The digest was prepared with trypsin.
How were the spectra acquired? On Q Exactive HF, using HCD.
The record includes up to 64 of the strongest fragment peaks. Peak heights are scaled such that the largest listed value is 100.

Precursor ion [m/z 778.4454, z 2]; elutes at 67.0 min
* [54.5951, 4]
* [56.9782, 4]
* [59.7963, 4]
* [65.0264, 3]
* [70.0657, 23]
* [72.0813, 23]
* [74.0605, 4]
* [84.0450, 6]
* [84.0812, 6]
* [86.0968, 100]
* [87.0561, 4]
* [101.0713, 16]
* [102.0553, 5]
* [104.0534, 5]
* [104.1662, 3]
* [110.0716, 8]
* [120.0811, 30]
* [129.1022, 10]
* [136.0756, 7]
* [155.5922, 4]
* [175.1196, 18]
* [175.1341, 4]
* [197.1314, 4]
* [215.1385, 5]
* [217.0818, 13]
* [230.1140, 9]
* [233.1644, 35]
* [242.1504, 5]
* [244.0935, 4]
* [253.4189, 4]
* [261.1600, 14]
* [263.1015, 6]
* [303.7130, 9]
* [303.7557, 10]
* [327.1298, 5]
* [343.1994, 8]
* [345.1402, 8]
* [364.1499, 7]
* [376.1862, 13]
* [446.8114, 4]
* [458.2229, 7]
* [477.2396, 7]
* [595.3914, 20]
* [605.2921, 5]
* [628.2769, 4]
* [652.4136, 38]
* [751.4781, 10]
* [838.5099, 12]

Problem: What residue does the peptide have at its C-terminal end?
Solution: Arginine, R.

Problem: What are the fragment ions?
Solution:
- y1, 175.1196
- y5, 595.3914
- y6, 652.4136
- y7, 751.4781
- y8, 838.5099
- b2, 261.1600
- b3, 376.1862
- b4, 477.2396
- b5, 605.2921
- a2, 233.1644
- int(DT), 217.0818
- int(TQ), 230.1140
- int(QL), 242.1504
- int(FD), 263.1015
- int(DTQ-H2O), 327.1298
- int(TQL), 343.1994
- int(DTQ), 345.1402
- int(FDT), 364.1499
- int(DTQL), 458.2229
- Imm-P, 70.0657
- Imm-V, 72.0813
- Imm-T, 74.0605
- Imm-Q-NH3, 84.0450
- Imm-L/I, 86.0968
- Imm-Q, 101.0713
- Imm-F, 120.0811

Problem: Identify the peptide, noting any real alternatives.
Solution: LFDTQLSVGPPLIR
Confidence: very strong, 99%

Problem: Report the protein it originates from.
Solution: Uncharacterized NAD(P)/FAD-binding protein YdhS (YdhS) (R53137_KAKDMLNK_00997, A0ABN9YTP5), residues 454 to 467 (not unique: other genes encoding it, 1).

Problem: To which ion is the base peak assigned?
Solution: The annotation at m/z 86.0968 is Imm-L/I, which stands for the immonium ion of leucine or isoleucine.

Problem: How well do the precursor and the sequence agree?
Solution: Calculated m/z: 778.4458; error: -0.5 ppm.